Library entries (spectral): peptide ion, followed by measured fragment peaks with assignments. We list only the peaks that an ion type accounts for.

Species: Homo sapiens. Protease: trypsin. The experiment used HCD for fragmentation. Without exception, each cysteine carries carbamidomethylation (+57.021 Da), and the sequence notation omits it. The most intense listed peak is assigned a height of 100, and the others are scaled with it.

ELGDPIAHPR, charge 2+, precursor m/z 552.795
84.0451 5 imm. E-H2O
86.0970 29 imm. L/I
102.0552 10 a(1)
110.0717 10 imm. H
145.0605 3 internal-GD-CO
173.0556 3 internal-GD
175.1188 13 y(1)
183.1494 30 internal-PI-CO
211.1443 8 internal-PI
215.1392 79 a(2)
225.1231 36 b(2)-H2O
243.1344 14 b(2)
255.1458 4 y(2)-NH3
272.1718 37 y(2)
286.1386 2 internal-LGD
297.1794 2 y(5)++
345.7060 52 y(6)++
397.1685 16 b(4)-H2O
403.2217 3 y(7)++
409.2305 18 y(3)
415.1789 3 b(4)
419.2375 4 internal-PIAH
431.7292 2 y(8)++
480.2680 44 y(4)
494.2250 3 b(5)-H2O
543.7911 13 precursor-H2O++
593.3514 10 y(5)
690.4044 100 y(6)
805.4276 4 y(7)
862.4539 19 y(8)
Conf.: 99%

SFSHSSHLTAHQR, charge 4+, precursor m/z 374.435
110.0717 78 imm. H
120.0811 66 imm. F
175.1192 23 y(1)
197.1034 5 internal-SH-CO
207.0869 3 internal-SH-H2O
207.1131 100 a(2)
220.6218 15 y(3)++
225.0983 36 internal-SH
235.1070 3 b(2)
256.1415 5 y(4)++
294.1212 7 internal-SHS-H2O
303.1778 15 y(2)
312.1309 11 internal-SHS
369.9350 3 precursor-H2O++++
391.8668 12 y(10)+++
420.8790 11 y(11)+++
431.7332 3 y(7)++
440.2347 15 y(3)
511.2745 24 y(4)
518.7705 17 y(9)++
612.3203 40 y(5)
725.4058 15 y(6)
Conf.: 99%

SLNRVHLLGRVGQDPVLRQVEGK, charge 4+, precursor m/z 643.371
102.0558 2 imm. E
110.0724 2 imm. H
129.1023 17 y(1)-H2O
130.0863 8 y(1)-NH3
147.1129 15 y(1)
173.1284 9 a(2)
186.1233 7 y(2)-H2O
187.1089 3 y(2)-NH3
201.1233 2 b(2)
204.1342 53 y(2)
297.1553 2 b(3)-H2O
315.1647 5 b(3)
333.1771 5 y(3)
354.1992 5 b(6)++
410.7448 2 b(7)++
432.2430 2 y(4)
471.2691 2 b(4)
513.3086 70 y(9)++
570.3339 5 b(5)
573.8447 2 b(10)++
638.8695 2 precursor-H2O++++
639.1154 5 precursor-NH3++++
639.3687 6 precursor-NH3++++ isotope
693.4423 3 internal-PVLRQV
707.3947 4 b(6)
712.9033 2 y(13)++
716.4120 4 y(6)
746.7703 3 b(20)+++
764.9238 4 b(14)-NH3++
773.4341 100 b(14)++
789.7827 12 b(21)+++
790.1170 22 b(21)+++ isotope
808.7868 7 b(22)+++
810.9390 2 y(15)-NH3++
811.4731 2 y(7)-H2O
812.4683 4 y(7)-NH3
819.4563 2 y(15)++
821.9543 3 b(15)++
829.4892 12 y(7)
871.4981 2 b(16)++
875.9958 3 y(16)++
928.5538 3 y(8)
932.5385 3 y(17)++
1025.6156 5 y(9)
Conf.: 99%